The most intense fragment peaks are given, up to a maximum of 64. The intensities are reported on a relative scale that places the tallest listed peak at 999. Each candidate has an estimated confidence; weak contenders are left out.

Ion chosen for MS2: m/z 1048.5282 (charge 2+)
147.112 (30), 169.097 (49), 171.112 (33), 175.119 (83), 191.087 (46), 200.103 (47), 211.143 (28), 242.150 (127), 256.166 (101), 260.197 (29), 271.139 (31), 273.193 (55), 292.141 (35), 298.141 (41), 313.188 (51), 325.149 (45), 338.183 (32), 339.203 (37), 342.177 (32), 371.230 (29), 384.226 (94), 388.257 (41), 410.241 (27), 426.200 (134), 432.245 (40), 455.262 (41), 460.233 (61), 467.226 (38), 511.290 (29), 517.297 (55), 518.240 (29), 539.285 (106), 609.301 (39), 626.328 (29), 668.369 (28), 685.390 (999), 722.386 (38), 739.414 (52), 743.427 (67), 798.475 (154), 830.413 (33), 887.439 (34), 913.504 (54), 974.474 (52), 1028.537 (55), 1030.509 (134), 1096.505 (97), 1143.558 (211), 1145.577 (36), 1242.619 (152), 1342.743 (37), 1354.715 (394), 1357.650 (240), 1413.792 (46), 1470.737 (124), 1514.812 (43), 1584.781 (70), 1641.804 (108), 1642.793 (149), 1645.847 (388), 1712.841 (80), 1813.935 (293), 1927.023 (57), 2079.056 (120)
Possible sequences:
  AALQAGNLDVDDDIPAEQIK [near certain]
Modified residues: none
Molecular formula: C89H146N24O34
Monoisotopic mass: 2095.0433 Da
Precursor mass error: -0.7 ppm
Explained intensity: 57%
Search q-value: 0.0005
Precursor neutral mass: 2095.042 Da
Termini: one end was not made by the enzyme
Interpreted peaks:
147.112 30 y1
169.097 49 int(PA)
171.112 33 n/a
175.119 83 n/a
191.087 46 n/a
200.103 47 int(QA)
211.143 28 int(IP)
242.150 127 int(LQ)
256.166 101 b3
260.197 29 y2
271.139 31 n/a
273.193 55 n/a
292.141 35 n/a
298.141 41 int(PAE)
313.188 51 int(ALQ)
325.149 45 n/a
338.183 32 n/a
339.203 37 n/a
342.177 32 n/a
371.230 29 y3-NH3
384.226 94 b4
388.257 41 y3
410.241 27 n/a
426.200 134 int(PAEQ)
432.245 40 n/a
455.262 41 b5
460.233 61 n/a
467.226 38 n/a
511.290 29 n/a
517.297 55 y4
518.240 29 n/a
539.285 106 int(PAEQI)
609.301 39 b7-NH3
626.328 29 b7
668.369 28 y6-NH3
685.390 999 y6
722.386 38 b8-NH3
739.414 52 b8
743.427 67 n/a
798.475 154 y7
830.413 33 n/a
887.439 34 n/a
913.504 54 y8
974.474 52 n/a
1028.537 55 y9
1030.509 134 n/a
1096.505 97 n/a
1143.558 211 y10
1145.577 36 n/a
1242.619 152 y11
1342.743 37 n/a
1354.715 394 n/a
1357.650 240 y12
1413.792 46 n/a
1470.737 124 y13
1514.812 43 n/a
1584.781 70 y14
1641.804 108 y15
1642.793 149 n/a
1645.847 388 n/a
1712.841 80 y16
1813.935 293 n/a
1927.023 57 n/a
2079.056 120 n/a

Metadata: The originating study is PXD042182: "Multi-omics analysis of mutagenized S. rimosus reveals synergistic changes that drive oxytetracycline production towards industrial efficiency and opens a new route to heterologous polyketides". Source species: Streptomyces rimosus subsp. rimosus. The sample: material: cells. Enzyme used for proteolysis: trypsin. The spectra were recorded on Q Exactive HF. The software merged each recognised isotope cluster into one peak at charge 1.